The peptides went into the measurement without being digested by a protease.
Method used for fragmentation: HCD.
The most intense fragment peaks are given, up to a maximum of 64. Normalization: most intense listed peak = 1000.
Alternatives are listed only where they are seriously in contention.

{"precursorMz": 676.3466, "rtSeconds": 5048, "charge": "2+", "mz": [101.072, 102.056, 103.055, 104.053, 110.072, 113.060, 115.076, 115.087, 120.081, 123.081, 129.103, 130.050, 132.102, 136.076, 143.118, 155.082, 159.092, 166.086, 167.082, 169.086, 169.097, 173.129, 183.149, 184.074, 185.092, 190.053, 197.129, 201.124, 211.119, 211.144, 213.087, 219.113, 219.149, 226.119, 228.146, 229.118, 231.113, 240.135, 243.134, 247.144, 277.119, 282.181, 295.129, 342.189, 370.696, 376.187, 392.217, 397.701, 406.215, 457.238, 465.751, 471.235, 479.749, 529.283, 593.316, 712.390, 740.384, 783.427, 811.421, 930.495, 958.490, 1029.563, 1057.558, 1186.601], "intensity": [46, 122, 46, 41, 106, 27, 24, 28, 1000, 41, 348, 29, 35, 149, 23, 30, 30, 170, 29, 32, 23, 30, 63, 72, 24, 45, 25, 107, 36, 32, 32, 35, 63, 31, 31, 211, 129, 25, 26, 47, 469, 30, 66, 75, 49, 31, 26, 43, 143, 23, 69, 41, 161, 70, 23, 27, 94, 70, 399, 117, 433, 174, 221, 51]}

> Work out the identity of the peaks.
166.086 -> y1 +F; 295.129 -> y2 +E; 228.146 -> b2 +AR; 342.189 -> b3 +N; 593.316 -> b6 +PPG; 740.384 -> b7 +F; 370.696 -> b7++; 811.421 -> b8 +A; 406.215 -> b8++; 958.490 -> b9 +F; 479.749 -> b9++; 1057.558 -> b10 +V; 529.283 -> b10++; 1186.601 -> b11 +E; 277.119 -> y2-H2O; 376.187 -> y3-H2O; 211.119 -> b2-NH3; 397.701 -> b8-NH3++; 471.235 -> b9-NH3++; 712.390 -> a7; 783.427 -> a8; 930.495 -> a9; 1029.563 -> a10; 155.082 -> int PG; 201.124 -> int VE-CO; 219.113 -> int FA; 219.149 -> int FV-CO; 229.118 -> int VE; 247.144 -> int FV; 102.056 -> immonium E; 120.081 -> immonium F

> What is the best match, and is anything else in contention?
ARNPPGFAFVEF
Confidence: secure